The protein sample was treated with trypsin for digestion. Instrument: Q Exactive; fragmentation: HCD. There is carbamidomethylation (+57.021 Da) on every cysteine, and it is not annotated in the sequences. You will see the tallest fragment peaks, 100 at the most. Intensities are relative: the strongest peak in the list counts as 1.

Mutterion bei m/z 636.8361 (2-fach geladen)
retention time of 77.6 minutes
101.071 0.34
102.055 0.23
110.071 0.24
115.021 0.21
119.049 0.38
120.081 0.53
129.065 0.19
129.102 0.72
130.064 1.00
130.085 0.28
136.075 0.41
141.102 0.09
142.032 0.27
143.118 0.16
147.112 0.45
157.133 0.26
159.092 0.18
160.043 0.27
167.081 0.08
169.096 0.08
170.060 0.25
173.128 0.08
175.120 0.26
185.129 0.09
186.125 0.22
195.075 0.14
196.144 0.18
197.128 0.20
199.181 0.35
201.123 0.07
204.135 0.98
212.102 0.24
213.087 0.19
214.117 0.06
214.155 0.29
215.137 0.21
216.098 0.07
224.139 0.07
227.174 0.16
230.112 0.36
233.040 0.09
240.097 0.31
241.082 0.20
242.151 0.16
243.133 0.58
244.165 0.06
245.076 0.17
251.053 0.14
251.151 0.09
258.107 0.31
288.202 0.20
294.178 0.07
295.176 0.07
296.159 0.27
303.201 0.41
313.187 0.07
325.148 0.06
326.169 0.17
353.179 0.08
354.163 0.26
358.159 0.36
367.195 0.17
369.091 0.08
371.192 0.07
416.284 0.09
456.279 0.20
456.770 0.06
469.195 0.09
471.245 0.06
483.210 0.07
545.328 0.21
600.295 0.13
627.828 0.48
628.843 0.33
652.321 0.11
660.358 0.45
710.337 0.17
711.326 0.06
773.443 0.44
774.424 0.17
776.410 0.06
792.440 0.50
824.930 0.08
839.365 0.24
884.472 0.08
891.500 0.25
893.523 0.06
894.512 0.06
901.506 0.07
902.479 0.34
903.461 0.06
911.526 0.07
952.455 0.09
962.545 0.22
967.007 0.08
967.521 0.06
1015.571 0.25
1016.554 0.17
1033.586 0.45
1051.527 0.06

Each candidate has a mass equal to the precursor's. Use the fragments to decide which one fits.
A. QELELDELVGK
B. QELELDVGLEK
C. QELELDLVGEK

Answer: A
Matching the b and y ions to the spectrum gives 11 for A, 8 for B and 8 for C.

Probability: 99%
Interpreted peaks:
ion	m/z
y_1	147.11
y_2	204.14
y_3	303.20
y_4	416.28
y_5	545.33
y_6	660.36
y_7	773.44
y_8	902.48
y_9	1015.57
b_2	258.11
b_3	371.19
y_1-H2O	129.10
y_1-NH3	130.09
y_2-H2O	186.13
y_8-H2O	884.47
b_2-H2O	240.10
b_2-NH3	241.08
b_3-H2O	353.18
b_3-NH3	354.16
b_4-NH3	483.21
b_6-H2O	710.34
b_6-NH3	711.33
b_7-H2O	839.37
b_8-H2O	952.46
b_9-H2O	1051.53
a_1	101.07
a_2	230.11
parent-H2O 2+	627.83
int. ELD	358.16
int. LELD	471.25
imm(E)	102.06